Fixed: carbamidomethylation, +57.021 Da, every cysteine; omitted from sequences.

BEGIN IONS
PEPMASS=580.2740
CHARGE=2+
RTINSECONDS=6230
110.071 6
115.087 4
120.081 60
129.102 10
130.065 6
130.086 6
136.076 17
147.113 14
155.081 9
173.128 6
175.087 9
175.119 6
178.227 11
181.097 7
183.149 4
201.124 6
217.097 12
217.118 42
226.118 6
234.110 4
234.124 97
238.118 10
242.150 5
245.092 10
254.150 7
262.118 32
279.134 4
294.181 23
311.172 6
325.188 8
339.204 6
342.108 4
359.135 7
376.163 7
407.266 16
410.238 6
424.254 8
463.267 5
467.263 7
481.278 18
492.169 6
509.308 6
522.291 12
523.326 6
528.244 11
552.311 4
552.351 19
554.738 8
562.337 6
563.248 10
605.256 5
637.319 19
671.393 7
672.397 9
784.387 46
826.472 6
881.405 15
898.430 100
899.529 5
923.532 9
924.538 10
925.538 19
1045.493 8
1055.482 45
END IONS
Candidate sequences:
1. NFNFDDLFK | high
Mods: none
Formula: C55H74N12O16
Calculated mass: 1158.5346 Da
Precursor mass error: -1.0 ppm
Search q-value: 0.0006
Protein's organism: Homo sapiens
Peak annotations: y7 (898.430), a2 (234.124), F immonium (120.081), y6 (784.387), b2 (262.118), y2 (294.181), y5 (637.319), y3 (407.266), y7-NH3 (881.405), y1 (147.113), y4 (522.291), y1-H2O (129.102), b2-NH3 (245.092), y8 (1045.493), b3-NH3 (359.135), b3 (376.163), int NFDD (492.169), y1-NH3 (130.086)

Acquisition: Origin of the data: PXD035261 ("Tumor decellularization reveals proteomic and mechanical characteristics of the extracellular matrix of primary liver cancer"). The material is from Homo sapiens. The digesting enzyme was trypsin. The mass spectrometer used was Orbitrap Fusion Lumos, with HCD as the fragmentation method.